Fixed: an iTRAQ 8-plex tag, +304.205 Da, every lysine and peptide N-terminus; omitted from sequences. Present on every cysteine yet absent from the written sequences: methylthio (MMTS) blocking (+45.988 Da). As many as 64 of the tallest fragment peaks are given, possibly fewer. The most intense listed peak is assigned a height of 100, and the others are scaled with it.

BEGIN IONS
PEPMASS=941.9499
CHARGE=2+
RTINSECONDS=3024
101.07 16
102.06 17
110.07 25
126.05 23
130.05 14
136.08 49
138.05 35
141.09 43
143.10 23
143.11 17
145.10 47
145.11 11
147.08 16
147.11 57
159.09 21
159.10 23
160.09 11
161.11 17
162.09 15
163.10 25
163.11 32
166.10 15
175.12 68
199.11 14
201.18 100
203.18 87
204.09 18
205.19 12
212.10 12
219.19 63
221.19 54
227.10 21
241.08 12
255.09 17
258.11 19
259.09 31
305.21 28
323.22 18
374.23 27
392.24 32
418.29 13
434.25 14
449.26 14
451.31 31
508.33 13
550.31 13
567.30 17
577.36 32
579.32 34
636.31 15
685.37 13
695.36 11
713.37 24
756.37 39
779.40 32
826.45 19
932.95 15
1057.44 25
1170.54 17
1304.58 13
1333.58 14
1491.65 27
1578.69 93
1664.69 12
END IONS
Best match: SGTYICEAEFGSLR 0.99
Molecular formula: C74[13C]7H127N20[15N]O26S2; Monoisotopic mass: 1881.8908 Da; Mass error: -2.9 ppm; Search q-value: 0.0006; Protein match: Basement membrane proteoglycan (unc-52, A0A0V1FWG6); Organism: Trichinella pseudospiralis; Order not shown by the fragments: C6-E7, A8-E9, F10-L13
Annotation: y1 at 175.12 | imm(Y) at 136.08 | y5 at 579.32 | y7 at 779.40 | b1 at 392.24 | intact tag at 305.21 | y13 at 1491.65 | y9 at 1057.44 | b4 at 713.37 | b5 at 826.45 | imm(E) at 102.06 | y10 at 1170.54 | prec-H2O++ at 932.95 | y11 at 1333.58 | b2 at 449.26 | b3 at 550.31 | a4 at 685.37 | b9 at 1304.58 | b4-H2O at 695.36

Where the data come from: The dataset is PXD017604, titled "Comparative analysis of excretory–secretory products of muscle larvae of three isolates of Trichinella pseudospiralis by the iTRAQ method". Organism: Trichinella pseudospiralis. The sample: material: excretory-secretory products of muscle larvae; time: muscle larva stage; isolates mixed: USA, Australia, Russia (2 channels each). Cleavage enzyme: trypsin. Measurements were performed with Q Exactive as the instrument.